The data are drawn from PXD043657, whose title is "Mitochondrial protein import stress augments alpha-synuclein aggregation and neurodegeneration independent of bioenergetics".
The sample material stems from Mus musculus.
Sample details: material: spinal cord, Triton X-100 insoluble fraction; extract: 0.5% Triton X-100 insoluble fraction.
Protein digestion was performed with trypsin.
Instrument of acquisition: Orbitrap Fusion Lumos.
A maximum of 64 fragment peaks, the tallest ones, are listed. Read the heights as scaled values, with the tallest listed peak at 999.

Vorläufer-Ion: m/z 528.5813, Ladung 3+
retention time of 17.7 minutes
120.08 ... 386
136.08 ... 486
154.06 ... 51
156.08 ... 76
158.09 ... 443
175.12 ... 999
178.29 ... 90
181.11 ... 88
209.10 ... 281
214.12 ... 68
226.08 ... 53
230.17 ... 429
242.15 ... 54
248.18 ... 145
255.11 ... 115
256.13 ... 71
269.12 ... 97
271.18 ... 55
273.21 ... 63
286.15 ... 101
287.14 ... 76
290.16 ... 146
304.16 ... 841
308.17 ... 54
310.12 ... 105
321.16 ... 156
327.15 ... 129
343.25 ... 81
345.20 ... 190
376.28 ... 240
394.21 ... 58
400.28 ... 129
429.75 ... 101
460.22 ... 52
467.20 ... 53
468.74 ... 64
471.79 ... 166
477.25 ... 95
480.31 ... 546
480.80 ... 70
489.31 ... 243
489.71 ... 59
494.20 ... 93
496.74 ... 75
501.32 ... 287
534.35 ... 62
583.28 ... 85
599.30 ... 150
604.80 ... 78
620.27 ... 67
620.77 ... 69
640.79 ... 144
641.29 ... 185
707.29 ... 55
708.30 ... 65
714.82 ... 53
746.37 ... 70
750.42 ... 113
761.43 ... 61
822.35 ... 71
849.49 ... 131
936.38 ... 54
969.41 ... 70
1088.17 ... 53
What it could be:
  (tmt)-DDRFNSSNDER, probability 0.99
Mods: a TMT 6/10/11-plex tag on the N-terminus | Theoretical neutral mass: 1582.7175 Da | Explained intensity: 43% | Backbone bonds with an ion: 7 of 10 | Protein's organism: Mus musculus | Neutral mass: 1582.722 Da
Annotation:
m/z 120.08: imm. F
m/z 158.09: y1-NH3
m/z 175.12: y1
m/z 230.17: whole tag
m/z 286.15: y2-H2O
m/z 287.14: y2-NH3
m/z 304.16: y2
m/z 345.20: b1
m/z 460.22: b2
m/z 583.28: b8++
m/z 599.30: b3-NH3
m/z 620.27: y5
m/z 640.79: b9++
m/z 641.29: b9++ isotope
m/z 707.29: y6
m/z 746.37: b4-NH3